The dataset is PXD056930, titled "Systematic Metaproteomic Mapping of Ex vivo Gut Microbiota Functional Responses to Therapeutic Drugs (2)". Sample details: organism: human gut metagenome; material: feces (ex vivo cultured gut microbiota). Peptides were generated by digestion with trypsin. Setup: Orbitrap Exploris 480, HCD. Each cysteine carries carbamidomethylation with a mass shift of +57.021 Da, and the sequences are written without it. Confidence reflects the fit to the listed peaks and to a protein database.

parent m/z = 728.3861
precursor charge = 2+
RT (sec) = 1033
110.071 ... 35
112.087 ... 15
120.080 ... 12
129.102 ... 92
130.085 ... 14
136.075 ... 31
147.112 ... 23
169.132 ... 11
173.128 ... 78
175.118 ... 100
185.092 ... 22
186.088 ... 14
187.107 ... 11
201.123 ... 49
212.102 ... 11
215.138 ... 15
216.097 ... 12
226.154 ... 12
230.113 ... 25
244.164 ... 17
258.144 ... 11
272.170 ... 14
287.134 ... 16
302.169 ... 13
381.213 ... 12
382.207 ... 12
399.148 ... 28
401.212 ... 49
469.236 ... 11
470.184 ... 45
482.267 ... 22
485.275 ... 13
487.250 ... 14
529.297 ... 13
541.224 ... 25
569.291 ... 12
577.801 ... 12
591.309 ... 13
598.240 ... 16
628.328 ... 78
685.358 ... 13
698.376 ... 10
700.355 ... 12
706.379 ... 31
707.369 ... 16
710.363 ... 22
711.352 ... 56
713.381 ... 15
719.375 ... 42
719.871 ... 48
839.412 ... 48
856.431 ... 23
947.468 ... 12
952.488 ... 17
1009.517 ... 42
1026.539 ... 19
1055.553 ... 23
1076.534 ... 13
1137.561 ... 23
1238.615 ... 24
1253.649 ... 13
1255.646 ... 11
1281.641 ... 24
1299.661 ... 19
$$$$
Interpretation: SITQGLGAGNRPER
ID confidence: 0.99
PTMs: none | Chemical formula: C59H102N22O21 | Error: -0.9 ppm | Explained intensity: 59% | Bonds covered: 7 of 13 | Neutral mass: 1454.758 Da
Peak assignments:
- 112.09: imm. R-NH3
- 173.13: a2+
- 175.12: y1+
- 186.09: int(QG)
- 201.12: b2+
- 212.10: int(TQ-H2O)
- 215.14: int(IT)
- 230.11: int(TQ)
- 287.13: y2-NH3+
- 302.17: b3+
- 401.21: y3+
- 469.24: b5-H2O+
- 487.25: b5+
- 569.29: y11-NH3++
- 577.80: y11++
- 628.33: y12++
- 710.36: y6-H2O+
- 711.35: y6-NH3+
- 719.38: p-H2O++
- 719.87: p-NH3++
- 839.41: y8-NH3+
- 856.43: y8+
- 952.49: y9-NH3+
- 1009.52: y10-NH3+
- 1026.54: y10+
- 1055.55: b11+
- 1137.56: y11-NH3+
- 1238.62: y12-NH3+
- 1253.65: a13+
- 1255.65: y12+
- 1281.64: b13+